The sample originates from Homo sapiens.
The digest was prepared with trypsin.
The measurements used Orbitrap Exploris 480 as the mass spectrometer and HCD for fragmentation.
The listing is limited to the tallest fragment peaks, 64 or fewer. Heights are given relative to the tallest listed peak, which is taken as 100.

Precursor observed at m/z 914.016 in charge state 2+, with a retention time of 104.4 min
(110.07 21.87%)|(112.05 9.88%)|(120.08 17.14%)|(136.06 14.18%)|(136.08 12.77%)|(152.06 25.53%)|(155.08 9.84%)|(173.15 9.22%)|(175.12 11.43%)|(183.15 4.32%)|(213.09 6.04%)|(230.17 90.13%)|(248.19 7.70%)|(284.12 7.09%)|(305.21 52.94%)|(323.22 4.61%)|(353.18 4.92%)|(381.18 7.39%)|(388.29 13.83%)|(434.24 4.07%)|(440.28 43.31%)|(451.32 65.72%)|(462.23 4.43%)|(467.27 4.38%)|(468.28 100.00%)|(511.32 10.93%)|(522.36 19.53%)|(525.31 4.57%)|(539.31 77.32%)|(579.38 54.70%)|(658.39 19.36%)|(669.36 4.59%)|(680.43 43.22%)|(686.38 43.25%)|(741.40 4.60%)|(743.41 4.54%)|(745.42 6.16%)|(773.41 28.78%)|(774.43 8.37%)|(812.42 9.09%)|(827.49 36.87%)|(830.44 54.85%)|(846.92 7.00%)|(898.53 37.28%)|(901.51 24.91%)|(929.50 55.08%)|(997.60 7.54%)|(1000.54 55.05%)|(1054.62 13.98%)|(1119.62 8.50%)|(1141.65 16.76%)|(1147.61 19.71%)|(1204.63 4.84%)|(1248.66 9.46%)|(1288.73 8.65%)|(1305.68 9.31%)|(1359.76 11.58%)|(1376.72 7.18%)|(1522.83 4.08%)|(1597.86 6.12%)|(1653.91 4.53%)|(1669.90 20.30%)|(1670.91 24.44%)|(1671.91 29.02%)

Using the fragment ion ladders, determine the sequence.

The precursor has m/z 914.016 and charge 2+, which gives a neutral mass of 1826.017 Da.

y ions: C-terminus first, starting mass water plus a proton (19.018):
y1 451.32: +432.30 = K(+304.21)
y2 522.36: +71.04 = A
y3 579.38: +57.02 = G
y4 680.43: +101.05 = T
y5 827.49: +147.06 = F
y6 898.53: +71.04 = A
y7 997.60: +99.07 = V
y8 1054.62: +57.02 = G
y9 1141.65: +87.03 = S
y10 1288.73: +147.08 = F
y11 1359.76: +71.03 = A
The last y ion falls 467.26 short of MH+, which corresponds to Y with the terminal +304.21

b-ion series, N-terminus onward, starting at 1.007 (a proton):
b1 468.28: +467.27 = Y with the terminal +304.21
b2 539.31: +71.03 = A
b3 686.38: +147.07 = F
b4 773.41: +87.03 = S
b5 830.44: +57.03 = G
b6 929.50: +99.06 = V
b7 1000.54: +71.04 = A
b8 1147.61: +147.07 = F
b9 1248.66: +101.05 = T
b10 1305.68: +57.02 = G
b11 1376.72: +71.04 = A
From the final b ion to the whole peptide (MH+ minus water): 432.29 = K(+304.21)

Spectrum assigned to (tmtpro)-YAFSGVAFTGAK(tmtpro) (calc. 1826.022 Da).

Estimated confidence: 0.99
Fragment ions:
120.08: imm F
136.08: imm Y
305.21: tag ion
440.28: a1
451.32: y1
468.28: b1
511.32: a2
522.36: y2
539.31: b2
579.38: y3
658.39: a3
680.43: y4
686.38: b3
745.42: a4
773.41: b4
812.42: b5-H2O
827.49: y5
830.44: b5
898.53: y6
901.51: a6
929.50: b6
997.60: y7
1000.54: b7
1054.62: y8
1119.62: a8
1141.65: y9
1147.61: b8
1248.66: b9
1288.73: y10
1305.68: b10
1359.76: y11
1376.72: b11